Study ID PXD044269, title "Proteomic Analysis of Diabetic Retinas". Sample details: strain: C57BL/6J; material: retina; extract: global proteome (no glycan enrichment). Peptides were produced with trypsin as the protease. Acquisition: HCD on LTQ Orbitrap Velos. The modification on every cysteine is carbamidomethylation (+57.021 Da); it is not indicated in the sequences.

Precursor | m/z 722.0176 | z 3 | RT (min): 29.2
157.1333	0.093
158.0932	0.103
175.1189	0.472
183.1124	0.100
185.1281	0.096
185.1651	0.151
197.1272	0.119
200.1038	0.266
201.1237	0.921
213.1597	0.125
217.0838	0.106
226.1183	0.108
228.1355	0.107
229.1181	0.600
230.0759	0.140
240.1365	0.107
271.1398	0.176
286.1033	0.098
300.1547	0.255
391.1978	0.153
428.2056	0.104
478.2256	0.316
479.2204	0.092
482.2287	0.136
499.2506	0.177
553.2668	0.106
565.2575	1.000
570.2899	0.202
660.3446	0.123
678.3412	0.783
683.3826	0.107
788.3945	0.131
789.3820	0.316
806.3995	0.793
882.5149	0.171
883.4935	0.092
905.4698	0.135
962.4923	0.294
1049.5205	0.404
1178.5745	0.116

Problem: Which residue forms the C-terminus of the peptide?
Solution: R, that is, arginine.

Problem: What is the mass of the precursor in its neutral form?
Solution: The calculation (m/z − 1.00728) × 3 returns 2163.031 Da.

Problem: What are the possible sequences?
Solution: DLAQAALSDTESGVQLSSSER
Match confidence: almost certain
Could also be: none

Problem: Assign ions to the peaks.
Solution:
int. LA-CO	157.1333
y1-NH3	158.0932
y1	175.1189
int. LA	185.1281
int. AQ	200.1038
a2	201.1237
int. DT	217.0838
int. VQ	228.1355
b2	229.1181
int. AQA	271.1398
b3	300.1547
y3	391.1978
y4	478.2256
b5-NH3	482.2287
b5	499.2506
b6-NH3	553.2668
y5	565.2575
b6	570.2899
y6	678.3412
y7-H2O	788.3945
y7	806.3995
y8	905.4698
y9	962.4923
y10	1049.5205
y11	1178.5745

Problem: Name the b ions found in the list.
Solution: b2, b3, b5 and b6.

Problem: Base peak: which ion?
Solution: m/z 565.2575 is identified as y5, representing the last 5 residues (SSSER), charge 1+.

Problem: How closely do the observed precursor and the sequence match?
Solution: Theory gives m/z 722.0170; the error is then +0.8 ppm.

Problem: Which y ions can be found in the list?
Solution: y1, y3, y4, y5, y6, y7, y8, y9, y10 and y11.